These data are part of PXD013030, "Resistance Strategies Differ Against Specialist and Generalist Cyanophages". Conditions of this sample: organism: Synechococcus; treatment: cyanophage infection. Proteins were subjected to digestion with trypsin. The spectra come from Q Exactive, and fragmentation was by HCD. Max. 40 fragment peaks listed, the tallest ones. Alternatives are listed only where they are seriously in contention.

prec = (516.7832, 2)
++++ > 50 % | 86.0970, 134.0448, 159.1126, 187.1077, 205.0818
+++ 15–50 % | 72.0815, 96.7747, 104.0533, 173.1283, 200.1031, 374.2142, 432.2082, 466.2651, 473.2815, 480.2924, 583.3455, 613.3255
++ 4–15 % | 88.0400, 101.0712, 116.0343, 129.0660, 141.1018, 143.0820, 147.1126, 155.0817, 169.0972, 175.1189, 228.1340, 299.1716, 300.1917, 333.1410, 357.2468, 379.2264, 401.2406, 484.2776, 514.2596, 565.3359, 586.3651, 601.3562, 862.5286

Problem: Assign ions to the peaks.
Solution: {"134.0448": "y1+ +D", "205.0818": "y2+ +A", "333.1410": "y4+ +GA", "432.2082": "y5+ +V", "187.1077": "b2+ +SV", "300.1917": "b3+ +I", "401.2406": "b4+ +T", "601.3562": "b6+ +TV", "116.0343": "y1-H2O+", "169.0972": "b2-H2O+", "484.2776": "b5-H2O+", "583.3455": "b6-H2O+", "159.1126": "a2+", "101.0712": "internal GA-CO", "129.0660": "internal GA", "143.0820": "internal AA", "200.1031": "internal GAA", "228.1340": "internal VGA", "299.1716": "internal VGAA", "72.0815": "imm. V", "86.0970": "imm. L/I", "88.0400": "imm. D"}

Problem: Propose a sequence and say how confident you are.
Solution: SVITTVVGAAD, 99%